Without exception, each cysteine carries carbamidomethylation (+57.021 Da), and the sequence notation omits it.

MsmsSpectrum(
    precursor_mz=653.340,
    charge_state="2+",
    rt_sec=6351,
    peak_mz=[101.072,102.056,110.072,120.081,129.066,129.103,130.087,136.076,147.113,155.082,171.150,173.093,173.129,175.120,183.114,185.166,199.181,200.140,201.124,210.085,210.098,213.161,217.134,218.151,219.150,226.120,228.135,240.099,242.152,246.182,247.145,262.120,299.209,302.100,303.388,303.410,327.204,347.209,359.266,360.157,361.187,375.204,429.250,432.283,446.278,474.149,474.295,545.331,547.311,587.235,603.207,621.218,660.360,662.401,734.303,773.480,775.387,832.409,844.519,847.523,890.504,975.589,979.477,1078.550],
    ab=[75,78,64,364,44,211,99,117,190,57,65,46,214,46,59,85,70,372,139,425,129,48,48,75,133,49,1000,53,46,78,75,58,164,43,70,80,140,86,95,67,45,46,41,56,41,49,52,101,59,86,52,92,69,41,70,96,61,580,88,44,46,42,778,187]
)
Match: GGIVFGDDADLVK 0.99
Modified residues: none
Chemical formula: C58H92N14O20
Calculated monoisotopic mass: 1304.6612 Da
Explained intensity: 60%
Bond coverage: 10 of 12
Measured neutral mass: 1304.665 Da
Stretches of unproven order: G1-I3
Annotation:
147.113 y1 +K
246.182 y2 +V
359.266 y3 +L
474.295 y4 +D
545.331 y5 +A
660.360 y6 +D
775.387 y7 +D
832.409 y8 +G
979.477 y9 +F
1078.550 y10 +V
228.135 b3 +GGI
327.204 b4 +V
129.103 y1-H2O
130.087 y1-NH3
200.140 a3
299.209 a4
185.166 int. IV-CO
213.161 int. IV
219.150 int. VF-CO
247.145 int. VF
302.100 int. DDA
120.081 imm F

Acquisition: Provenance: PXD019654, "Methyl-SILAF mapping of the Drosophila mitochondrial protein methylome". Source species: Drosophila melanogaster. Digestion was done with trypsin. For these spectra the fragmentation method was HCD.